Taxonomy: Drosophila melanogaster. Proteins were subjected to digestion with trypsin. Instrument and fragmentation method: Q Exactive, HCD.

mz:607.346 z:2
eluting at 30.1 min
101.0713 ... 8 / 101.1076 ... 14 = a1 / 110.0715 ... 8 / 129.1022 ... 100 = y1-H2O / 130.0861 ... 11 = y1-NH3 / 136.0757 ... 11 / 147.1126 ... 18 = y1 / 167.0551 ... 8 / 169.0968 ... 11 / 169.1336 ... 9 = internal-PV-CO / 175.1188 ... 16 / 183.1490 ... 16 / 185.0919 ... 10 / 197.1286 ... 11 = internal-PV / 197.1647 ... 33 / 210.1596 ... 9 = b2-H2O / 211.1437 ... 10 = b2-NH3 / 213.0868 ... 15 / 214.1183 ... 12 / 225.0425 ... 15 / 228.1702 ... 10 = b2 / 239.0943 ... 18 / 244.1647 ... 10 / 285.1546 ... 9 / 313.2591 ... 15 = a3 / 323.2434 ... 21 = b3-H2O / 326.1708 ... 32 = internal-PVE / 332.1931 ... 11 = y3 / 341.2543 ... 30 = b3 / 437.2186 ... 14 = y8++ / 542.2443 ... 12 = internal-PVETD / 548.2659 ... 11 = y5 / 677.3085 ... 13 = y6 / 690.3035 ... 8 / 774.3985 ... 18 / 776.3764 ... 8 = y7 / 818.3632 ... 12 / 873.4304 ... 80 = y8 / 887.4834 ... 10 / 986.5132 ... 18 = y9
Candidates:
* KVIPVETDANK | 0.90
Mods: none | Molecular formula: C53H92N14O18 | Bond coverage: 7 of 10 | From protein: Large ribosomal subunit protein mL54 (mRpL54, Q8T9B2) | Taxon: Drosophila melanogaster | Precursor neutral mass: 1212.677 Da